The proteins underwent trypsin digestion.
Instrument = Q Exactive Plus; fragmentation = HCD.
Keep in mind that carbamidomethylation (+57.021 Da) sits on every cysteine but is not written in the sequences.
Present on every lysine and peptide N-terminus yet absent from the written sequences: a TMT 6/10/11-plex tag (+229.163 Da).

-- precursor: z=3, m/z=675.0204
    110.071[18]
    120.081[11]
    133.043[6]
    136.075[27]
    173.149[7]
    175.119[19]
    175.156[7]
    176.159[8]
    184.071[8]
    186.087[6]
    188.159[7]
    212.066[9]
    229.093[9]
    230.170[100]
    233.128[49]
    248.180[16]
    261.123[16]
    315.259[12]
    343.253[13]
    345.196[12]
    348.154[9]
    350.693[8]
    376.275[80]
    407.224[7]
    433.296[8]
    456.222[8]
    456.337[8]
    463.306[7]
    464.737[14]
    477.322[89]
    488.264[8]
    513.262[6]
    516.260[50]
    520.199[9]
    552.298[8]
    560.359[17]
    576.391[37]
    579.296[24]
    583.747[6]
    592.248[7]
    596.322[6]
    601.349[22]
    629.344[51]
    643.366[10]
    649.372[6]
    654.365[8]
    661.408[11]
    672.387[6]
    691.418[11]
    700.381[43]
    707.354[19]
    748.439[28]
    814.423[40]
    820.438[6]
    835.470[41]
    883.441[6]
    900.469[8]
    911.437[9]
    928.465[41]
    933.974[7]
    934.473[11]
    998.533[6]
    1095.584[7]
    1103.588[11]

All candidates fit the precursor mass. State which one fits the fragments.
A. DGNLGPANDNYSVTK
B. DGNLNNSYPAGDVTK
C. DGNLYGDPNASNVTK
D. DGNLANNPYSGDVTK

Answer: D

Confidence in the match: 0.99
Peaks accounted for: {"136.075": "imm Y", "186.087": "int AN", "229.093": "int NN", "230.170": "cleaved tag", "233.128": "int PY-CO", "261.123": "int PY", "345.196": "b1", "348.154": "int PYS", "376.275": "y1", "477.322": "y2", "488.264": "a3", "516.260": "b3", "520.199": "int PYSGD", "576.391": "y3", "601.349": "a4", "629.344": "b4", "672.387": "a5", "691.418": "y4", "700.381": "b5", "748.439": "y5", "814.423": "b6", "835.470": "y6", "900.469": "a7", "911.437": "b7-NH3", "928.465": "b7", "998.533": "y7", "1095.584": "y8"}